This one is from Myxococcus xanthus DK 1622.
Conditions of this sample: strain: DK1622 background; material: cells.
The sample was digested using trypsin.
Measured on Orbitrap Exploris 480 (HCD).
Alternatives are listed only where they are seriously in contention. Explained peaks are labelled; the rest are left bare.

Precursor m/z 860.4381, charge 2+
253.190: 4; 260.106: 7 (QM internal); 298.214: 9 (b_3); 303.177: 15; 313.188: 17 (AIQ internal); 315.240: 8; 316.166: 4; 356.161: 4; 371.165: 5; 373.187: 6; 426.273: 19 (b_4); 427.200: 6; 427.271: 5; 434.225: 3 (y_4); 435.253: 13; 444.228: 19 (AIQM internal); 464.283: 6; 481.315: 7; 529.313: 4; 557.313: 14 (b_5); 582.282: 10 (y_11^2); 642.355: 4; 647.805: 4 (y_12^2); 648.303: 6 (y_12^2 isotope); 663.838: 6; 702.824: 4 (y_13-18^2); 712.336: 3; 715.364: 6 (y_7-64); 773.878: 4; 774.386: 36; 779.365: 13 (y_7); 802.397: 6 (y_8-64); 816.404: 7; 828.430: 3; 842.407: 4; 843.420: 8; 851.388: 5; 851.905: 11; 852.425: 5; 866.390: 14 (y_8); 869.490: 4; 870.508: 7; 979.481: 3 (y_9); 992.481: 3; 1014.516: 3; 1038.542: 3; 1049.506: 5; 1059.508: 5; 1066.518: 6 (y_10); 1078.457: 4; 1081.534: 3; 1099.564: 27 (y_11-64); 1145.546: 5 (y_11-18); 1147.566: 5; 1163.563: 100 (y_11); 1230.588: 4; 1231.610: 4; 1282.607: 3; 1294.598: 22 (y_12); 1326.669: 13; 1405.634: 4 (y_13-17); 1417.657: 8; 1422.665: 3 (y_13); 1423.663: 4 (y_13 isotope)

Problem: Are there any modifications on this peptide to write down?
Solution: Yep: oxidation on M12.

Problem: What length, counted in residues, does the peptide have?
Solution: 16 residues long.

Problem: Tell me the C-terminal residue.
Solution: Lysine (K).

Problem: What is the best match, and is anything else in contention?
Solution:
- IAIQMPSLSPTM(+15.99)TEGK - 0.99